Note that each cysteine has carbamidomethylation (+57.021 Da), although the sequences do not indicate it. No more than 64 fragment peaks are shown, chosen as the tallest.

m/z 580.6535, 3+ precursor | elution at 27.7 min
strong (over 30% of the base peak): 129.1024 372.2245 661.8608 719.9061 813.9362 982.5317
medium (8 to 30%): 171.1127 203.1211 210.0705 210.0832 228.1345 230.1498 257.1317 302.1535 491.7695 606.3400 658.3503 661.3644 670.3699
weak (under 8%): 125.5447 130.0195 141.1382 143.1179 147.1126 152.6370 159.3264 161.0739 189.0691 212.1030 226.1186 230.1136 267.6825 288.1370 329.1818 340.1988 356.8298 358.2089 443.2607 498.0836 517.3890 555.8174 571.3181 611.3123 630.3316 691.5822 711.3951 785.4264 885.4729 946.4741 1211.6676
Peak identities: 129.10 (y1-18); 143.12 (a2); 147.11 (y1); 161.07 (internal GM-28); 171.11 (b2); 189.07 (internal GM); 212.10 (internal PN); 226.12 (internal PQ); 228.13 (internal VQ); 230.11 (internal QT); 230.15 (internal TK); 288.14 (internal GMV); 302.15 (b3); 329.18 (internal VQT); 340.20 (internal KPN); 358.21 (internal QTK); 372.22 (y3); 443.26 (y4); 491.77 (y9^2+); 555.82 (y10^2+); 571.32 (y5); 606.34 (y11^2+); 611.31 (internal PNLSQA); 630.33 (b6); 658.35 (y6); 661.36 (y12-18^2+); 661.86 (y12-17^2+); 670.37 (y12^2+); 711.40 (y13-17^2+); 719.91 (y13^2+); 785.43 (y14^2+); 813.94 (y15^2+); 885.47 (y8); 982.53 (y9); 1211.67 (y11)
Rank 1: LGMVQTKPNLSQAPQK
Posterior probability: 99%
PTMs: none; Formula: C75H130N22O23S; Bond coverage: 13 of 15; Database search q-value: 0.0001; Protein match: C4-dicarboxylase binding protein (dctP, P73589); Location: 321-336

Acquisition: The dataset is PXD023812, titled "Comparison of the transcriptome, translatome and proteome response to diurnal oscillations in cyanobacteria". The sample is from Synechocystis sp. PCC 6803 substr. GT-I. Digestion was done with trypsin. Instrument: Q Exactive HF (fragmentation by HCD).